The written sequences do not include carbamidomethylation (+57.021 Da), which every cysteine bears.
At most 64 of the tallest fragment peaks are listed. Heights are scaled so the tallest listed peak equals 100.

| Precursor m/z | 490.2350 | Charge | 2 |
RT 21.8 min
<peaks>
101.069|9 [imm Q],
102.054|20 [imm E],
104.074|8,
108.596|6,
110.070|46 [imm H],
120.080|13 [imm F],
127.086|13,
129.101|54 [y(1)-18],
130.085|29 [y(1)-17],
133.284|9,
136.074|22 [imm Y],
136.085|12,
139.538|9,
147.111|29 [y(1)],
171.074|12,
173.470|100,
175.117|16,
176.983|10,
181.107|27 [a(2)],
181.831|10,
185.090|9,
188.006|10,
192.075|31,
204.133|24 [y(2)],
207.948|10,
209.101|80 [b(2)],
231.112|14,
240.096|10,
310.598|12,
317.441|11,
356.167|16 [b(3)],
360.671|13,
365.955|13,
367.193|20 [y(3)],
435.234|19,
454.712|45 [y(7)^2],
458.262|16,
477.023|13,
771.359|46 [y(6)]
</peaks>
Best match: AHFEQYGK
Probability correct: 0.99
Modified residues: none; Elemental formula: C45H62N12O13; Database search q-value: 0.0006; Protein match: Heterogeneous nuclear ribonucleo A0-like protein (ROHU_005512, A0A498N148); Residues: 23-30; Precursor neutral mass: 978.455 Da; Residues the ladder does not order: E4-Q5

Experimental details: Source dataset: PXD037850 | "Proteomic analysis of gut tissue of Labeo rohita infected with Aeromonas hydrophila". The sample is from Labeo rohita. Experimental condition: material: intestine tissue; treatment: vehicle (PBS injection); time: 48 hours post infection. The enzyme used for digestion was trypsin. Measured on Orbitrap Fusion (HCD).